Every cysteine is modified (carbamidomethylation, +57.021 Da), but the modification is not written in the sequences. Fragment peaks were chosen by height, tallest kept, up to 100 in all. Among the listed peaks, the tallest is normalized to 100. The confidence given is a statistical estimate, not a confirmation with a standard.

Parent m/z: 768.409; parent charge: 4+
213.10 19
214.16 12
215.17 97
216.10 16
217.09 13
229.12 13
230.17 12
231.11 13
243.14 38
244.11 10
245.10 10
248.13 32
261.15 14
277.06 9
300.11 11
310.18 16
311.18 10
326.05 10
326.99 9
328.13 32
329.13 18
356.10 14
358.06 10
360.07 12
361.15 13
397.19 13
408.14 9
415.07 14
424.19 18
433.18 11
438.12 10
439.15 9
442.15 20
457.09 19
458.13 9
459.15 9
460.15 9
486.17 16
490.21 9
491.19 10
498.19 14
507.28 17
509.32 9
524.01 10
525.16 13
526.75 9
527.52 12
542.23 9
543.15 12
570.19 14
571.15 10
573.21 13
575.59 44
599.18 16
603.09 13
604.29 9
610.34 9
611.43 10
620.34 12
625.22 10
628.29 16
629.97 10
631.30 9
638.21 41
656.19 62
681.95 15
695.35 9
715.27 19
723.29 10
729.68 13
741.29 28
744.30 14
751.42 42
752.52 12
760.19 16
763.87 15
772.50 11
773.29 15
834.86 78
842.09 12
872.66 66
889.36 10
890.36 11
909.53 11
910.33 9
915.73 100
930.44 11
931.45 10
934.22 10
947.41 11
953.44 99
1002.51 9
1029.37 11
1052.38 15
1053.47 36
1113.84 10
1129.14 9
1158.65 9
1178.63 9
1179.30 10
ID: TLIELWEEHREVFGGVEGDRFPLLTK
Est. probability: 99%
Lower-ranked matches: none found
Modifications: none; Molecular formula: C141H216N36O41; Calculated mass: 3069.5924 Da; Bond coverage: 8 of 25; From protein: Putative mannose-6-phosphate isomerase YvyI (yvyI, P39841)
Peak labels: {"215.17": "b2", "248.13": "y2", "300.11": "a3", "310.18": "b3-H2O", "328.13": "b3", "361.15": "y3", "457.09": "b4", "570.19": "b5", "638.21": "y11 2+", "834.86": "y21 3+", "842.09": "b13 2+"}

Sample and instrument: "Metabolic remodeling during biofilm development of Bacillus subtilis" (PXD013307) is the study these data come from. The biological source of the sample is Bacillus subtilis subsp. subtilis NCIB 3610 = ATCC 6051 = DSM 10. Conditions of this sample: strain: NCIB 3610; material: pellicle biofilm cells; time: 28 h. enzyme=trypsin. Spectra were acquired by HCD fragmentation. Fragment m/z values are accurate only to about 0.5.